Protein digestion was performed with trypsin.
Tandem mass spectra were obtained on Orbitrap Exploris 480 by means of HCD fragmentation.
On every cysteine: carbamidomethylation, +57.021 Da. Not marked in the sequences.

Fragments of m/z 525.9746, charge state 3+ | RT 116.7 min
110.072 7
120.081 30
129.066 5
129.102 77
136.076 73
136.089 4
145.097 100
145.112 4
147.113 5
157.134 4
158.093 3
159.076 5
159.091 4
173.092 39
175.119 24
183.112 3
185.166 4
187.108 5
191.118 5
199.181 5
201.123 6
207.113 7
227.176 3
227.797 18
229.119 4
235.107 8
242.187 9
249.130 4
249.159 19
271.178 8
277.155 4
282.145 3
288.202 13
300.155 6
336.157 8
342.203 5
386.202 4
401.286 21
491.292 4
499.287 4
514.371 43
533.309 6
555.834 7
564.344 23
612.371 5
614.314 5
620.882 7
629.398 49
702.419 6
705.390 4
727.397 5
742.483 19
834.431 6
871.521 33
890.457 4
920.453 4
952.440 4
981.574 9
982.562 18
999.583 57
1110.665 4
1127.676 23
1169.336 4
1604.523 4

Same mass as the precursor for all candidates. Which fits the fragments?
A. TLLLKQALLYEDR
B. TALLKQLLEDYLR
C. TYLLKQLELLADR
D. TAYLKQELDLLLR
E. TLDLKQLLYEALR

Best fit: D
Matches among the b and y ions: 1 for A, 4 for B, 2 for C, 16 for D and 2 for E.

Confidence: very strong
Peak labels: 136.076 = Y immonium; 145.097 = a2; 158.093 = y1-NH3; 173.092 = b2; 175.119 = y1; 199.181 = LL-CO internal; 201.123 = LD-CO internal; 207.113 = AY-CO internal; 227.176 = LL internal; 229.119 = LD internal; 235.107 = AY internal; 242.187 = LK internal; 249.159 = YL-CO internal; 271.178 = y2-NH3; 277.155 = YL internal; 288.202 = y2; 336.157 = b3; 342.203 = LDL internal; 386.202 = KQE internal; 401.286 = y3; 491.292 = y8-H2O++; 499.287 = LKQE internal; 514.371 = y4; 533.309 = YLKQ internal; 555.834 = y9-NH3++; 564.344 = y9++; 612.371 = y5-NH3; 620.882 = y10++; 629.398 = y5; 702.419 = y11++; 705.390 = b6; 742.483 = y6; 834.431 = b7; 871.521 = y7; 981.574 = y8-H2O; 982.562 = y8-NH3; 999.583 = y8; 1110.665 = y9-NH3; 1127.676 = y9